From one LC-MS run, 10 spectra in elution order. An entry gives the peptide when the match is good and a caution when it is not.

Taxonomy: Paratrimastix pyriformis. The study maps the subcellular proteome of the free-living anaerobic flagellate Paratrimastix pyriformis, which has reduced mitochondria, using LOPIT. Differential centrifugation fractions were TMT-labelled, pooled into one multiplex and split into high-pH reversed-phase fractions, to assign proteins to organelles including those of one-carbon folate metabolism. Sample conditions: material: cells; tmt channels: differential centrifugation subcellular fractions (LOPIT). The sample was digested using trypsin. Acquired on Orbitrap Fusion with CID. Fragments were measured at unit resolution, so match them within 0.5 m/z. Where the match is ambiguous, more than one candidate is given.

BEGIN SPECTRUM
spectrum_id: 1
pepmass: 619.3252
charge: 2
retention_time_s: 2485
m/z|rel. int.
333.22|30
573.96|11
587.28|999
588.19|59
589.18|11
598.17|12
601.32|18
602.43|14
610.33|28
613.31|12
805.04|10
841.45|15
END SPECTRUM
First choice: (+229.16)-ALAM(+15.99)SGEGTR
Probability correct: 0.60
Precursor neutral mass: 1236.636 Da
Fragment matches: 333.22 = y3 | 610.33 = p-H2O²⁺

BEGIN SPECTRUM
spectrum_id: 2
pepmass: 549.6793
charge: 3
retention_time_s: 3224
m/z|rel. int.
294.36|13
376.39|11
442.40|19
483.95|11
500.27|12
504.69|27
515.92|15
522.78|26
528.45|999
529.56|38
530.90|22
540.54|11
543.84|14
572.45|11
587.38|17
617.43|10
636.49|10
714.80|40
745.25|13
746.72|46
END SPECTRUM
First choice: (+229.16)-K(+229.16)PAQM(+15.99)LQK(+229.16)
Probability correct: 0.90
PTMs: a TMT 6/10/11-plex tag on the N-terminus, a TMT 6/10/11-plex tag on K1, oxidation on M5 and a TMT 6/10/11-plex tag on K8
Matched intensity: 2%
Precursor neutral mass: 1646.016 Da
Fragment matches: 530.90 = y7²⁺

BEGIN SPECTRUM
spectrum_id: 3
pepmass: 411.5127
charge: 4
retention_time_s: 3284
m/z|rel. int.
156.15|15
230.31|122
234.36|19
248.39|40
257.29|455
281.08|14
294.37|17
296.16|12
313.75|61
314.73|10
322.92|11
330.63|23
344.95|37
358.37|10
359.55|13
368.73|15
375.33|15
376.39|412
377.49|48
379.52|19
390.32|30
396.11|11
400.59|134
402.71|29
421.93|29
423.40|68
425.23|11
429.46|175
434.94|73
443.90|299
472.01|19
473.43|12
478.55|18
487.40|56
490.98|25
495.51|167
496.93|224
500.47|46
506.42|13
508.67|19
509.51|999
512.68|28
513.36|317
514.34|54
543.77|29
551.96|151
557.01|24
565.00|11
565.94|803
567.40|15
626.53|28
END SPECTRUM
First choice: (+229.16)-K(+229.16)TPTMIHK(+229.16)
Probability correct: 0.99
PTMs: a TMT 6/10/11-plex tag on the N-terminus, a TMT 6/10/11-plex tag on K1 and a TMT 6/10/11-plex tag on K8
Matched intensity: 72%
Precursor neutral mass: 1642.022 Da
Fragment matches: 257.29 = y2²⁺ | 344.95 = b2²⁺ | 376.39 = y1 | 377.49 = y1+i | 429.46 = y5²⁺ | 443.90 = b4²⁺ | 495.51 = y2-H2O | 509.51 = b5²⁺ | 513.36 = y2 | 514.34 = y2+i | 565.94 = b6²⁺ | 626.53 = y3

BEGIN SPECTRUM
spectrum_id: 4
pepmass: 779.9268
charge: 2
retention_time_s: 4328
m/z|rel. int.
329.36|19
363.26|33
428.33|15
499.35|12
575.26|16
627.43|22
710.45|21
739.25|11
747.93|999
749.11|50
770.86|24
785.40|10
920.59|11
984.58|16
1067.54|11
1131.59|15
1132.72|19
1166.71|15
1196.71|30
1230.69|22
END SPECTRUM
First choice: (+229.16)-VVAQM(+15.99)PLPDSTR
Probability correct: 0.90
PTMs: a TMT 6/10/11-plex tag on the N-terminus and oxidation on M5
Matched intensity: 14%
Precursor neutral mass: 1557.839 Da
Fragment matches: 363.26 = y3 | 428.33 = b2 | 499.35 = b3 | 575.26 = y5 | 627.43 = b4 | 770.86 = p-H2O²⁺ | 984.58 = b7 | 1196.71 = b9 | 1230.69 = y11

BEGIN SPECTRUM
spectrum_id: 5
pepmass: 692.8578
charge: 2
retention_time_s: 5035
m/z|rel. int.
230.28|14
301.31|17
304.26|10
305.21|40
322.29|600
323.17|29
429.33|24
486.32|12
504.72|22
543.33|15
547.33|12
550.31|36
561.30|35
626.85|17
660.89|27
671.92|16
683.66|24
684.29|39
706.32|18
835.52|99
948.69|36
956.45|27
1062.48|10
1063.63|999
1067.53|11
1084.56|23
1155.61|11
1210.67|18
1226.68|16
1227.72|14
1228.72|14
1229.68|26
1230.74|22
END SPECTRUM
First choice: (+229.16)-AQGGYEIDFR
Probability correct: 0.99
PTMs: a TMT 6/10/11-plex tag on the N-terminus
Matched intensity: 84%
Precursor neutral mass: 1383.701 Da
Fragment matches: 301.31 = b1 | 304.26 = y2-H2O | 305.21 = y2-NH3 | 322.29 = y2 | 429.33 = b2 | 486.32 = b3 | 543.33 = b4 | 550.31 = y4 | 835.52 = b6 | 948.69 = b7 | 956.45 = y8 | 1063.63 = b8 | 1084.56 = y9 | 1210.67 = b9

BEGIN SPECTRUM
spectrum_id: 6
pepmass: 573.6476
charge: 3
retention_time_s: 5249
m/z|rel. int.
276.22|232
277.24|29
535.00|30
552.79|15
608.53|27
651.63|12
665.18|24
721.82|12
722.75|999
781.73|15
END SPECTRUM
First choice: (+229.16)-VRPEEVEFLDTR
Probability correct: 0.90
PTMs: a TMT 6/10/11-plex tag on the N-terminus
Matched intensity: 94%
Precursor neutral mass: 1717.921 Da
Fragment matches: 276.22 = y2 | 535.00 = b7²⁺ | 608.53 = b8²⁺ | 665.18 = b9²⁺ | 722.75 = b10²⁺

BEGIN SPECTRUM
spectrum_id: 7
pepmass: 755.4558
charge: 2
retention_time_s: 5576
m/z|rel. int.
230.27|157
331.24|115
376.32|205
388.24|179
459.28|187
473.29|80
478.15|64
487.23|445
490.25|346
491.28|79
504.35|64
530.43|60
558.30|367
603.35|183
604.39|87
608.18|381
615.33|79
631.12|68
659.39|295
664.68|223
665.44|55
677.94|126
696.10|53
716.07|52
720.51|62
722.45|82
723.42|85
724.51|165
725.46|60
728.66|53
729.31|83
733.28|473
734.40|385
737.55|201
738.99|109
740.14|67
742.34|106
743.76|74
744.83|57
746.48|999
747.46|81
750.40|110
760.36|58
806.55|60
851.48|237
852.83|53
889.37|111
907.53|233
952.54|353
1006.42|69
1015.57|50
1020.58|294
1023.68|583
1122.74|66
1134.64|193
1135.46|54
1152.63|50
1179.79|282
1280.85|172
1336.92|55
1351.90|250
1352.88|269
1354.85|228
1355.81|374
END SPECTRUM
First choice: (+229.16)-TGVATTFINK(+229.16)
Probability correct: 0.99
PTMs: a TMT 6/10/11-plex tag on the N-terminus and a TMT 6/10/11-plex tag on K10
Matched intensity: 55%
Precursor neutral mass: 1508.897 Da
Fragment matches: 331.24 = b1 | 376.32 = y1 | 388.24 = b2 | 459.28 = a3 | 473.29 = y2-NH3 | 487.23 = b3 | 490.25 = y2 | 491.28 = y2+i | 530.43 = a4 | 558.30 = b4 | 603.35 = y3 | 604.39 = y3+i | 659.39 = b5 | 742.34 = b6-H2O | 746.48 = p-H2O²⁺ | 750.40 = y4 | 760.36 = b6 | 851.48 = y5 | 907.53 = b7 | 952.54 = y6 | 1020.58 = b8 | 1023.68 = y7 | 1122.74 = y8 | 1134.64 = b9 | 1135.46 = b9+i | 1179.79 = y9

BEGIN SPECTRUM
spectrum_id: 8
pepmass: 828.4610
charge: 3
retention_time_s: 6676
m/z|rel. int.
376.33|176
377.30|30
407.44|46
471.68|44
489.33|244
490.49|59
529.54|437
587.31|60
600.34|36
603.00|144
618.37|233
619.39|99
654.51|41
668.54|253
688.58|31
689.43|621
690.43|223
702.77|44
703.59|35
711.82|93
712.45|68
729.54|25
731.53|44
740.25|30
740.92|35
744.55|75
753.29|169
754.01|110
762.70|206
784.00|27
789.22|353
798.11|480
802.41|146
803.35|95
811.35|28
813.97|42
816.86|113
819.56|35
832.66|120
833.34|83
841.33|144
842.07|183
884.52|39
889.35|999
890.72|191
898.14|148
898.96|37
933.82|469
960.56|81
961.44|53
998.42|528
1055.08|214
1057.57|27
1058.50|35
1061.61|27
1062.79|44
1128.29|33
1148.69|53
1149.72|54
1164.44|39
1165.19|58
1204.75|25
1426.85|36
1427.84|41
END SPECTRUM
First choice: (+229.16)-K(+229.16)PEEDFMSTASIAEIK(+229.16)
Probability correct: 0.99
PTMs: a TMT 6/10/11-plex tag on the N-terminus, a TMT 6/10/11-plex tag on K1 and a TMT 6/10/11-plex tag on K16
Matched intensity: 67%
Precursor neutral mass: 2482.361 Da
Fragment matches: 376.33 = y1 | 377.30 = y1+i | 489.33 = y2 | 490.49 = y2+i | 529.54 = b5²⁺ | 587.31 = b1 | 600.34 = y3-H2O | 603.00 = b6²⁺ | 618.37 = y3 | 619.39 = y3+i | 668.54 = b7²⁺ | 689.43 = y4 | 690.43 = y4+i | 711.82 = b8²⁺ | 753.29 = b9-H2O²⁺ | 762.70 = b9²⁺ or y12-H2O²⁺ | 789.22 = b10-H2O²⁺ or b10-NH3²⁺ | 798.11 = b10²⁺ | 802.41 = y5 | 803.35 = y5+i | 832.66 = b11-H2O²⁺ | 841.33 = b11²⁺ | 898.14 = b12²⁺ | 933.82 = b13²⁺ | 960.56 = y7 | 961.44 = y7+i | 998.42 = b14²⁺ | 1057.57 = b5 | 1061.61 = y8 | 1148.69 = y9 | 1204.75 = b6 | 1426.85 = y11

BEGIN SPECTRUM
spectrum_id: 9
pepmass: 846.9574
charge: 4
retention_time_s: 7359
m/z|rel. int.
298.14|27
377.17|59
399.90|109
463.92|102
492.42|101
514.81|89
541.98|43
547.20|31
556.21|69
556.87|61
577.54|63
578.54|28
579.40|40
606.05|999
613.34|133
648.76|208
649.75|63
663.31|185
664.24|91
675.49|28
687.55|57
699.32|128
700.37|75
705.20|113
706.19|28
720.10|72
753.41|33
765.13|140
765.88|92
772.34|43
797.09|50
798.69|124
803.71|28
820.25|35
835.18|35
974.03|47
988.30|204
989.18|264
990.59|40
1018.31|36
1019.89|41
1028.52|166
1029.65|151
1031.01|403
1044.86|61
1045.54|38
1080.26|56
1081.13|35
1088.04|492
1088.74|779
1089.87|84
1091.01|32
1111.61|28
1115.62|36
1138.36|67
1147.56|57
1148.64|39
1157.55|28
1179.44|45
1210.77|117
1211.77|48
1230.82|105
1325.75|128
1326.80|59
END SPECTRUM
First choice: (+229.16)-FPPQVQGQVPVVQGQQLPAEPQQQFAGPR
Probability correct: 0.90
PTMs: a TMT 6/10/11-plex tag on the N-terminus
Matched intensity: 49%
Precursor neutral mass: 3383.800 Da
Fragment matches: 377.17 = b1 | 463.92 = b6²⁺ | 492.42 = b7²⁺ | 514.81 = y9²⁺ | 547.20 = y5 | 579.40 = y10²⁺ | 606.05 = b9²⁺ | 663.31 = y12²⁺ | 675.49 = y6 | 699.32 = b4 | 700.37 = b4+i | 720.10 = y13²⁺ | 798.69 = b5 | 974.03 = b16²⁺ | 1028.52 = y9 | 1031.01 = b17²⁺ | 1088.04 = y20²⁺ | 1111.61 = b8 | 1157.55 = y10 | 1210.77 = b9 | 1211.77 = b9+i | 1325.75 = y12 | 1326.80 = y12+i

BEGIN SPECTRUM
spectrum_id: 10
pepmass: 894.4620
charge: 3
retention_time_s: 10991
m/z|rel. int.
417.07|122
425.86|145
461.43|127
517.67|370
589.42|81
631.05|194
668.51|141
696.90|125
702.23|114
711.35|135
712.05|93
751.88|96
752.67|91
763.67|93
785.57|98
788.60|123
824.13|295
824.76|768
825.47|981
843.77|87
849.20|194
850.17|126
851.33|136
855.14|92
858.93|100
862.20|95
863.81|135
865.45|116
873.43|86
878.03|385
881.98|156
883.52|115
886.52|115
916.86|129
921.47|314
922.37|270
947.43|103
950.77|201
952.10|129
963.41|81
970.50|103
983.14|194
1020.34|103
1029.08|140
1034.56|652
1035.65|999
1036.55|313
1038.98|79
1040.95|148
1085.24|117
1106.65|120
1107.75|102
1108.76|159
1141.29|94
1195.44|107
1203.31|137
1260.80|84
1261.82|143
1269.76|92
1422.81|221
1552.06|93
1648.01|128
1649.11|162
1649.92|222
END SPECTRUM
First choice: (+229.16)-SLFDSAALPEPFASGLMDSLIDR
Probability correct: 0.90
PTMs: a TMT 6/10/11-plex tag on the N-terminus
Matched intensity: 25%
Precursor neutral mass: 2680.364 Da
Fragment matches: 589.42 = y11²⁺ | 711.35 = y13²⁺ | 788.60 = b13²⁺ | 824.76 = y15²⁺ | 849.20 = y7 | 850.17 = y7+i | 916.86 = y17²⁺ or b16²⁺ | 921.47 = b7 | 952.10 = y18²⁺ | 1034.56 = b8 | 1106.65 = y10 | 1107.75 = y10+i | 1260.80 = b10